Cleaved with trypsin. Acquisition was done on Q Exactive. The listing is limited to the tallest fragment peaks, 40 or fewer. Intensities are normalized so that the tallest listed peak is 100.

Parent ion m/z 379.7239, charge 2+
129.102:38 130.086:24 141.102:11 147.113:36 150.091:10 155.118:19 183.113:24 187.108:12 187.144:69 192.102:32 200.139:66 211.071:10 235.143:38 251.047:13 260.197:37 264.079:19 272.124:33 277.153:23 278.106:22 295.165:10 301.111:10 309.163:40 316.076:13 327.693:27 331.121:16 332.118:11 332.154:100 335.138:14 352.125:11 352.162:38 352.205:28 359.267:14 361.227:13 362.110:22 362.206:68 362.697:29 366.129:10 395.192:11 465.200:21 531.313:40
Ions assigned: y1 +K at 147.113, y2 +L at 260.197, y3 +V at 359.267, y5 +GD at 531.313, y1-H2O at 129.102, y1-NH3 at 130.086, a2 at 200.139, internal GDV at 272.124
Possible sequences:
1) NLGDVLK	probable, 95%
Modifications: none
Precursor error: -0.2 ppm
Matched intensity: 27%
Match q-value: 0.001